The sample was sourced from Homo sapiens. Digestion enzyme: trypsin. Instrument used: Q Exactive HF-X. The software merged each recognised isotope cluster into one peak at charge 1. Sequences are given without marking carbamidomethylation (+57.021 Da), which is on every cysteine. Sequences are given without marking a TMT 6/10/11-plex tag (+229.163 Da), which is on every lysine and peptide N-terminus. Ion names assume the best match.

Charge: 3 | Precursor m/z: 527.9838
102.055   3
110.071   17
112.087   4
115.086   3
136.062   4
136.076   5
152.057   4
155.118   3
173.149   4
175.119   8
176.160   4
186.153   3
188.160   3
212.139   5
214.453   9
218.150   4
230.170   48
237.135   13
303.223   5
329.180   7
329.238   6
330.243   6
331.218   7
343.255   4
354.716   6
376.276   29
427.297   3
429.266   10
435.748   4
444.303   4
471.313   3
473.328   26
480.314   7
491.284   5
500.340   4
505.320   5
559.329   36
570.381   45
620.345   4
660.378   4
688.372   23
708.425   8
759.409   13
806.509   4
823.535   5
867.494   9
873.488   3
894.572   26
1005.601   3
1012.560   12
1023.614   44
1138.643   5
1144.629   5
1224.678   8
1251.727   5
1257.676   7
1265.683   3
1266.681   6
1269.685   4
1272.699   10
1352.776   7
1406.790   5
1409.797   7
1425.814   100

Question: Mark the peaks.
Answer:
Imm-E: 102.06
Imm-R-NH3: 112.09
tag ion: 230.17
a1: 303.22
b1: 331.22
y1: 376.28
b2: 444.30
y2: 473.33
b3: 559.33
y3: 570.38
a4: 660.38
b4: 688.37
b5: 759.41
y5-NH3: 806.51
y5: 823.54
y6: 894.57
y7-H2O: 1005.60
b7: 1012.56
y7: 1023.61
y8: 1138.64
y9: 1251.73

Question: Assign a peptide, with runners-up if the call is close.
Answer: {"TLDEAPRPPK": "almost certain, 99%"}

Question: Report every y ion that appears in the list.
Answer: y1, y2, y3, y5, y6, y7, y8 and y9.